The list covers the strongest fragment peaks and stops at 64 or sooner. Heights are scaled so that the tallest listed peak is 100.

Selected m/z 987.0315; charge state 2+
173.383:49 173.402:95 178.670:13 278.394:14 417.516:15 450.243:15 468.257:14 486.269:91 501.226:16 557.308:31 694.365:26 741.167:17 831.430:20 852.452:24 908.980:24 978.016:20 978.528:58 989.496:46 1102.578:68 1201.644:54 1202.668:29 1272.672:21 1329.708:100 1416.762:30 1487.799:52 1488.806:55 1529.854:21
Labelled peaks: 486.27: y5 | 557.31: y6 | 694.37: y7 | 831.43: y8 | 989.50: y10 | 1102.58: y11 | 1201.64: y12 | 1272.67: y13 | 1329.71: y14 | 852.45: y18++ | 908.98: y19++ | 1416.76: b15 | 1487.80: b16 | 978.02: precursor-H2O++ | 978.53: precursor-NH3++ | 1488.81: b16 isotope
ID: GVLSSSLGAVLSAHHAPGNAK
Reliability: 99%
Modified residues: none
Theoretical neutral mass: 1972.0490 Da
Mass error: -0.3 ppm
Intensity explained: 71%
Cleavages seen: 11 of 20
Precursor neutral mass: 1972.048 Da

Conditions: The sample material stems from Ferrimicrobium acidiphilum DSM 19497. The sample: run type: fraction series; strain: DSM 19497; material: cells; fraction: basic reverse phase fraction 05. Digested with trypsin. Acquisition details: instrument Orbitrap Fusion, fragmentation HCD.